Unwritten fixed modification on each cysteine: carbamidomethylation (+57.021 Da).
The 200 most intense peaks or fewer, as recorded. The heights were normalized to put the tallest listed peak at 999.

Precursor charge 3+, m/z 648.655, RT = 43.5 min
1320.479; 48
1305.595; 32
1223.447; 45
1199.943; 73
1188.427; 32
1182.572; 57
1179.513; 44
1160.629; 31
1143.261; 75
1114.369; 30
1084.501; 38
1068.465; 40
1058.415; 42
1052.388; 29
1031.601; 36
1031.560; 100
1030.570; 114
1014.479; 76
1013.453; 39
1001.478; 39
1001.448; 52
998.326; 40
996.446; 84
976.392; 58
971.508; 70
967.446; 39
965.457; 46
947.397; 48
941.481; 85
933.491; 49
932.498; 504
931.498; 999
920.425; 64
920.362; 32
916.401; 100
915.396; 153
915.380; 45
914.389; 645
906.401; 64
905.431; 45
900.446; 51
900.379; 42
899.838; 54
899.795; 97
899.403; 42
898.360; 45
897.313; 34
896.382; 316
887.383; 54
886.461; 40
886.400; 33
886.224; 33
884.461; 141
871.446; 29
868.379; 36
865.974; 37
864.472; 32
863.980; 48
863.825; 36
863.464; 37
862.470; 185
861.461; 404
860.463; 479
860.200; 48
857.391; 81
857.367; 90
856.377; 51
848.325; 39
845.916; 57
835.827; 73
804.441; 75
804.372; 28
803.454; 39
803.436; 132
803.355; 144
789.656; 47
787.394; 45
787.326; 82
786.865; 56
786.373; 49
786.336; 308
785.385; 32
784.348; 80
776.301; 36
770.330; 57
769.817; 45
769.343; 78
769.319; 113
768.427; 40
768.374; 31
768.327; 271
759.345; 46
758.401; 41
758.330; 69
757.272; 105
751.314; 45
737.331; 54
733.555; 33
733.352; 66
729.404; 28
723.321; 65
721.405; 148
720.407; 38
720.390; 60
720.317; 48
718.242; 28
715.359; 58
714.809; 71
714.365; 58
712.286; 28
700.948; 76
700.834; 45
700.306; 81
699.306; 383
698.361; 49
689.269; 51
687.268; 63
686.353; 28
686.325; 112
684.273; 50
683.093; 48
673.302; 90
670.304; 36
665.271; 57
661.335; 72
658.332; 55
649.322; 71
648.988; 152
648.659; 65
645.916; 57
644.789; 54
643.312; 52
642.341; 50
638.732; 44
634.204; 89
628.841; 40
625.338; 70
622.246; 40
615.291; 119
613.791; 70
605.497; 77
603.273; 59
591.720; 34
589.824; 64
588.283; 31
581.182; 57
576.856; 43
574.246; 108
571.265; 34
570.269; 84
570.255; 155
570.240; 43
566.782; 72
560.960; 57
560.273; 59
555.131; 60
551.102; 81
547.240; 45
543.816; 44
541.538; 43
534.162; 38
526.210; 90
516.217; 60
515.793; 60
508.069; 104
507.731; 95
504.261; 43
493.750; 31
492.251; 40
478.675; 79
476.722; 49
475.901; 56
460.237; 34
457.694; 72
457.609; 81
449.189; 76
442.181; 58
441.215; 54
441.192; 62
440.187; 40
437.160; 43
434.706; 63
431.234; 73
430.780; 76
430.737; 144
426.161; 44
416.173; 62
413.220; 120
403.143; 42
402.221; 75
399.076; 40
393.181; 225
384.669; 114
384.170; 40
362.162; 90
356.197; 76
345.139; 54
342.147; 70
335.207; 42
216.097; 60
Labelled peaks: y_6 720.407 | y_7 +T[-18.0106] 803.436 | y_7^2 402.221 | y_8 +G 860.463 | y_8^2 430.737 | y_9 +A 931.498 | y_10 +V 1030.570 | y_10^2 515.793 | b_4 441.215 | b_5 +E 570.269 | b_6 +E 699.306 | b_7 +S 786.336 | b_8 +Q 914.389 | b_8^2 457.694 | b_9 +V 1013.453 | b_10 +A 1084.501 | b_7-H2O 768.327 | b_7-H2O^2 384.669 | b_8-H2O 896.382 | b_8-NH3^2 449.189 | b_9-NH3 996.446 | a_8 886.400 | prec^3 648.659 | int(ESQ) 345.139 | b_6+i 700.306 | y_7+i 804.441 | y_8+i 861.461 | y_8+2i 862.470 | b_8+i 915.396 | b_8+2i 916.401 | y_9+i 932.498
Candidates:
* GHVFEESQVAGT[-18.0106]PMFVVK | 0.35
Measured neutral mass: 1942.943 Da

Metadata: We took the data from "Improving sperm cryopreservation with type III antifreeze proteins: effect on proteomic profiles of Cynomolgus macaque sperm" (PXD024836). Recorded for this sample: organism: Macaca fascicularis; material: sperm. The sample was digested using trypsin. Instrument for these spectra: timsTOF Pro.